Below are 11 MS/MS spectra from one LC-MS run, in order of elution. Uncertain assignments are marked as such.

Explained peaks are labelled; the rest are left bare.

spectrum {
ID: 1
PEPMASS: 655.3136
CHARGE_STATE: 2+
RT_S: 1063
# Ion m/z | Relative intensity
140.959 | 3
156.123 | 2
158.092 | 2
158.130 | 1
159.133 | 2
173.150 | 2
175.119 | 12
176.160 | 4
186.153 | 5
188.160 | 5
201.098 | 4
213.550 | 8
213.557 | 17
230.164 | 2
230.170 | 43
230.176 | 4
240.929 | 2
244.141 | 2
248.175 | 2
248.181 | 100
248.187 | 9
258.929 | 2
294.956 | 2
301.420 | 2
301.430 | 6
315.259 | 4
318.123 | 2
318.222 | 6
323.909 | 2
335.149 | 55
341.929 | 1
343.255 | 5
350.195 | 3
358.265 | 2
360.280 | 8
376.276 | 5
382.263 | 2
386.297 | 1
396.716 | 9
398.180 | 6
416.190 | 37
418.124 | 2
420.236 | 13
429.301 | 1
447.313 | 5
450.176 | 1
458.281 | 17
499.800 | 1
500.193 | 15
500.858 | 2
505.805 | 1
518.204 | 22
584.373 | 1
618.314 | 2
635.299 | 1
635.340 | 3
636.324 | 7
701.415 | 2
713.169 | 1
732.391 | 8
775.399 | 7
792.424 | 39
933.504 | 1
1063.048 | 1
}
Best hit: no reliable match
Neutral mass: 1308.613 Da

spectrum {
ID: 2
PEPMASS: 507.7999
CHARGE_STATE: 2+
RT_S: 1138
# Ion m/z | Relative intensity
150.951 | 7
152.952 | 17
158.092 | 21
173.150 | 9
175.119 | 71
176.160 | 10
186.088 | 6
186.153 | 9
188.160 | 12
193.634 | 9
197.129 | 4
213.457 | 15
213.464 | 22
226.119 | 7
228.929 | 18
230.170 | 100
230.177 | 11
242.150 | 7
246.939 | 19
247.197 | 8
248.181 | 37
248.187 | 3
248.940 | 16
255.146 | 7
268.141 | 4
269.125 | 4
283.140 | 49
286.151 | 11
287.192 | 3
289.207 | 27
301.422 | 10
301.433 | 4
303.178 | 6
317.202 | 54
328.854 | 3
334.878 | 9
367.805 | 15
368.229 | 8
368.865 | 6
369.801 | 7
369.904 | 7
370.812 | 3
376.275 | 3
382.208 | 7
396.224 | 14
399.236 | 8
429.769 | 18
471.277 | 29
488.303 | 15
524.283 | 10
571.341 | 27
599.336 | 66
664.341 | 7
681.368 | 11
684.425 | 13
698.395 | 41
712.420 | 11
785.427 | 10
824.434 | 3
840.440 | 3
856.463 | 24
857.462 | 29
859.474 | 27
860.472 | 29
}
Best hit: no peptide assigned
Neutral mass: 1013.585 Da

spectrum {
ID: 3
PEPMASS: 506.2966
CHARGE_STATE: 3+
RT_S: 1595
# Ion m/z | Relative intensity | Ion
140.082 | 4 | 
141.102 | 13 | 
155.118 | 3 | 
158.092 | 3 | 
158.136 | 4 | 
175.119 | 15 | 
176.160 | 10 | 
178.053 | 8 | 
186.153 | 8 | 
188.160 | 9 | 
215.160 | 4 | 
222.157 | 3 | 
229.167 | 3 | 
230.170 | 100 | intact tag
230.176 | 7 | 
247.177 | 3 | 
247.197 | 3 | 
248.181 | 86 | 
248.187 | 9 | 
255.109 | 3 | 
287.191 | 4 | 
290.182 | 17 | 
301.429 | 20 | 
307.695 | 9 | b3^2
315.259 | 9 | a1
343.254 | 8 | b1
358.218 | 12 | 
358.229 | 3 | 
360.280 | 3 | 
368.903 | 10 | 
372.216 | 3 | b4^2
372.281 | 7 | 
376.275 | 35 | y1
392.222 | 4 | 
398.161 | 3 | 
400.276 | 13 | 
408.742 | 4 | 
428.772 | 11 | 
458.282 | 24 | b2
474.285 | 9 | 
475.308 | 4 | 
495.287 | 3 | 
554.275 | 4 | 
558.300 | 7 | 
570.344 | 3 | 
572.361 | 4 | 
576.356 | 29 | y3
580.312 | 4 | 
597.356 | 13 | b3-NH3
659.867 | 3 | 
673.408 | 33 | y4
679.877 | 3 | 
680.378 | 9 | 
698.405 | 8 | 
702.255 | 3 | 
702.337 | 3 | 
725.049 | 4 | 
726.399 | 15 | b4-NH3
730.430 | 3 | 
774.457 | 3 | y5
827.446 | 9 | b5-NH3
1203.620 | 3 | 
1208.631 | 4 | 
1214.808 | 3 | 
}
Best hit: [+229.1629]-LDRETPAEK[+229.1629] (strong)
Precursor error: +1.1 ppm | Neutral mass: 1515.868 Da | Stretches of unproven order: A7-E8

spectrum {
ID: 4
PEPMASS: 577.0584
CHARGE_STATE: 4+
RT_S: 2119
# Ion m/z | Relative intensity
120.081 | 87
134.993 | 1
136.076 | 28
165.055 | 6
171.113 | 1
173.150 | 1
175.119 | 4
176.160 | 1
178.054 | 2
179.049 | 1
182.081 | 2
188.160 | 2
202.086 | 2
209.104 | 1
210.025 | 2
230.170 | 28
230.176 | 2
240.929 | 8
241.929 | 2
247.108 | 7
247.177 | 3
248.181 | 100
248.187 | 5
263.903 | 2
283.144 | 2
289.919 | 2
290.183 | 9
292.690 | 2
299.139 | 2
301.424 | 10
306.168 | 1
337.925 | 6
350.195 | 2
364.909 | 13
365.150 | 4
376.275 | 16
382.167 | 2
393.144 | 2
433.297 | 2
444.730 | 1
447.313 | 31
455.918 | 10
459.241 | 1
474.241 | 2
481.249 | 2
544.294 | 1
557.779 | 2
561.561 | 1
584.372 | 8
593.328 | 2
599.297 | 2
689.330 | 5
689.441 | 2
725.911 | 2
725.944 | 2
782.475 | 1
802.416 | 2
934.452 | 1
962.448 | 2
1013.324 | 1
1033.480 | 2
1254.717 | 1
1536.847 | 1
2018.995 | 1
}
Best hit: none found
Neutral mass: 2304.204 Da

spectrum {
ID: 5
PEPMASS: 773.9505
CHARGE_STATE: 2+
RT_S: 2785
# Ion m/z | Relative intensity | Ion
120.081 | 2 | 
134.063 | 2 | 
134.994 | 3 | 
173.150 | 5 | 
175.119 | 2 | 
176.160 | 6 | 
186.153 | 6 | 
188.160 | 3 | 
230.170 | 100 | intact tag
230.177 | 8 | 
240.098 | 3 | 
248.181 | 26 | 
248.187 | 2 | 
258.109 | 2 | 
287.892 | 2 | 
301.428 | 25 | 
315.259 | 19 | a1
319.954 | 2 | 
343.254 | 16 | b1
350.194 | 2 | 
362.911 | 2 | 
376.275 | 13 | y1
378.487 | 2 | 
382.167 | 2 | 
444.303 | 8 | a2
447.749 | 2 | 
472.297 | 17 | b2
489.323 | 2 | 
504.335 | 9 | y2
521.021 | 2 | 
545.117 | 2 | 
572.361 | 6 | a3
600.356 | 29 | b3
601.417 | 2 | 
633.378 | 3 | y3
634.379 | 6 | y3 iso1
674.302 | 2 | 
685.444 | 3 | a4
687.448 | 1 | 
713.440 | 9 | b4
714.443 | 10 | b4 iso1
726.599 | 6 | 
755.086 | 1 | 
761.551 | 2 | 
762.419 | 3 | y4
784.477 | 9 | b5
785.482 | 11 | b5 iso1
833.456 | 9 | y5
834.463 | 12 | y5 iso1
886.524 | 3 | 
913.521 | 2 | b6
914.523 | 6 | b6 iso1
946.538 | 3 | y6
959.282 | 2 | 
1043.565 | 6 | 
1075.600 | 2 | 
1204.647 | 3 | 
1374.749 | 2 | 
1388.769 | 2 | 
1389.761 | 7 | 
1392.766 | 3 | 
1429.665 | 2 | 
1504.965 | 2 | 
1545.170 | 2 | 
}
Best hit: [+229.1629]-LEQIAEEQK[+229.1629] via the M+1 peak (strong)
Neutral mass: 1545.886 Da (M+1 peak) | Stretches of unproven order: none

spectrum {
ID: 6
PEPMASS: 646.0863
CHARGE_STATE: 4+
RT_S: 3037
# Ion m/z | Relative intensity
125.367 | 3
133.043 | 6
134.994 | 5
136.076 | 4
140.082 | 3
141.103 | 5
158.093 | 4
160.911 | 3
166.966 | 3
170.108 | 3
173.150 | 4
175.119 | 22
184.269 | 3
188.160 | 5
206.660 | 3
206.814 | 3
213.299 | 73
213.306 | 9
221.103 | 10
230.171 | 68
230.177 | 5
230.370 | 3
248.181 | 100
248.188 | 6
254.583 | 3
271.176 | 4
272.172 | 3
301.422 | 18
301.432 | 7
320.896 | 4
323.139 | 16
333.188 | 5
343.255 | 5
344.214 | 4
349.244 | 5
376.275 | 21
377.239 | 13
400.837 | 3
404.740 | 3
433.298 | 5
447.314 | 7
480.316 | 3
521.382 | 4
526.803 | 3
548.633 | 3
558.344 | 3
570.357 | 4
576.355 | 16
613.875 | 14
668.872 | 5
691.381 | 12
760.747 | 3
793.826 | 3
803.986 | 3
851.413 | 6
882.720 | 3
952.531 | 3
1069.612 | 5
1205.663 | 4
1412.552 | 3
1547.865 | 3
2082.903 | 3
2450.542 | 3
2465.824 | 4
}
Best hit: no confident match
Neutral mass: 2580.316 Da

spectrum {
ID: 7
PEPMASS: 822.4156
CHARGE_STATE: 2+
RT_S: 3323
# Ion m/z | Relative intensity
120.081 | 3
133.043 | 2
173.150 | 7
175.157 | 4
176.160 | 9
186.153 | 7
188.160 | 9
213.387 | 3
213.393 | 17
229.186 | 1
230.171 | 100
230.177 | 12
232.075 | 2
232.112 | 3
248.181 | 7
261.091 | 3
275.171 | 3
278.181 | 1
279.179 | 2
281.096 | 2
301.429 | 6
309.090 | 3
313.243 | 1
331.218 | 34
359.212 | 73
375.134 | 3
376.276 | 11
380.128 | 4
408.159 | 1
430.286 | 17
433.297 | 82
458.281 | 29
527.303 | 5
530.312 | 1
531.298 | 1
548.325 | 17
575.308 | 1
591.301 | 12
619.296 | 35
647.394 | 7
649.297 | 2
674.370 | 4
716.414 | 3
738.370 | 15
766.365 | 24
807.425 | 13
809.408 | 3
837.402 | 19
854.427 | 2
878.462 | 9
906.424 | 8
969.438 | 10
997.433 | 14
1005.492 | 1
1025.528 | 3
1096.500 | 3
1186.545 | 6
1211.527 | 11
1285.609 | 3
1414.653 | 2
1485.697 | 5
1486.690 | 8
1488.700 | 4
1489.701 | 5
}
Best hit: unidentified
Neutral mass: 1642.817 Da

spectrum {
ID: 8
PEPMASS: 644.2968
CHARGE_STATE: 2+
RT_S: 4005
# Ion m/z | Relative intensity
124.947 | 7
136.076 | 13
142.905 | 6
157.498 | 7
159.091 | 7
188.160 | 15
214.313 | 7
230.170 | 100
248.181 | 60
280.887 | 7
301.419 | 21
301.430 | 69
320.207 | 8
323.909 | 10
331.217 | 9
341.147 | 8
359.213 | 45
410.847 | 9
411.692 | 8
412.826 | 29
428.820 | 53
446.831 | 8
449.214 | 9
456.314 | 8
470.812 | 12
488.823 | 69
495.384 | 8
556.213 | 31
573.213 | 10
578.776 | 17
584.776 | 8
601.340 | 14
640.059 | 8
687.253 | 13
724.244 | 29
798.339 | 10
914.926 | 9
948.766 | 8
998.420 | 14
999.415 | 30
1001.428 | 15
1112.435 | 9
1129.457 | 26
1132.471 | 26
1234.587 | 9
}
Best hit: not identified
Neutral mass: 1286.579 Da

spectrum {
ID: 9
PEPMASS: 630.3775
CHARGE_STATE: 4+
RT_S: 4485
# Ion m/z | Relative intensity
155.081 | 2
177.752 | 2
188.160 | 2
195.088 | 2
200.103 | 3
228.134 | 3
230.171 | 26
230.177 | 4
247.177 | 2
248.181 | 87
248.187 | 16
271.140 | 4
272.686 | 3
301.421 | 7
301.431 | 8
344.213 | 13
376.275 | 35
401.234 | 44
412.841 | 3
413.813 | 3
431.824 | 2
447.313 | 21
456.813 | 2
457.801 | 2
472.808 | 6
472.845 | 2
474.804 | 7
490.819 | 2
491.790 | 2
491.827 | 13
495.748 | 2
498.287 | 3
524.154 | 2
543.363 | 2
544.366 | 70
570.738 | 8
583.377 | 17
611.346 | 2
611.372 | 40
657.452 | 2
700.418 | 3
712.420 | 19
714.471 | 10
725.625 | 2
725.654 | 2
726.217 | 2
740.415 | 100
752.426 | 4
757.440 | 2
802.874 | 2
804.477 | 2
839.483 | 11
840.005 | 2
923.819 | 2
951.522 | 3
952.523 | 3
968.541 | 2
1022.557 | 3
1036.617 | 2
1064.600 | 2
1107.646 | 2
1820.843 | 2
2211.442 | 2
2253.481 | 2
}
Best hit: no confident match
Neutral mass: 2517.481 Da

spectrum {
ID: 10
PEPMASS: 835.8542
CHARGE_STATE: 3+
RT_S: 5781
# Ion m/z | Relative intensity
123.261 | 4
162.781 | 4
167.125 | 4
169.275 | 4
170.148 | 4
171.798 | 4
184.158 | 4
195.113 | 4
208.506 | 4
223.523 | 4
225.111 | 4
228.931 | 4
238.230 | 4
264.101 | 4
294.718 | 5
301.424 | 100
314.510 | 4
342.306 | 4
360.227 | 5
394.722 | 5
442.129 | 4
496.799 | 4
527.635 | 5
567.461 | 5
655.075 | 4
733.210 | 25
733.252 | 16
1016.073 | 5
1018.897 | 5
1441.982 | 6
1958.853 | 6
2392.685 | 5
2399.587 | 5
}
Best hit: no confident match
Neutral mass: 2504.541 Da

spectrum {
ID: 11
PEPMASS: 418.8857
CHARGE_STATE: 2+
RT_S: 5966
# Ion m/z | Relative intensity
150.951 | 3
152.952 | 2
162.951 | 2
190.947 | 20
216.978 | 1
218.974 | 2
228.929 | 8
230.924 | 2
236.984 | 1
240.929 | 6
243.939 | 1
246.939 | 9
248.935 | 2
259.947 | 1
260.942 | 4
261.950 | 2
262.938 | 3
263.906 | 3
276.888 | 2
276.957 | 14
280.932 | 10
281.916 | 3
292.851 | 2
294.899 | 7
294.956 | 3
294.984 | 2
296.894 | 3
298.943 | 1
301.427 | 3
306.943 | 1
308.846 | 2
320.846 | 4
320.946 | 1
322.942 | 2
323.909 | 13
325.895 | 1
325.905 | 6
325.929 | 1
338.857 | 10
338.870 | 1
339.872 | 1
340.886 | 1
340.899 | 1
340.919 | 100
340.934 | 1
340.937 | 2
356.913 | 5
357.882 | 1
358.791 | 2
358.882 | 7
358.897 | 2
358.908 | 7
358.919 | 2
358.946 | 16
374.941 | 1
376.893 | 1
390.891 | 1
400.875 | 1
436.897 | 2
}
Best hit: none found
Neutral mass: 835.757 Da

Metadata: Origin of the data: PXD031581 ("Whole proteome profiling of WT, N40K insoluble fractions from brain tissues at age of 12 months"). The sample was sourced from Mus musculus. Sample conditions: run type: fraction series; material: hippocampus; time: 12 months of age; extract: RIPA-insoluble fraction (8 M urea, 2% SDS); tmt mix: wild type and N40K transgenic; fraction: 34. The digestion used trypsin. The instrument in this experiment was Q Exactive HF; ions were fragmented by HCD.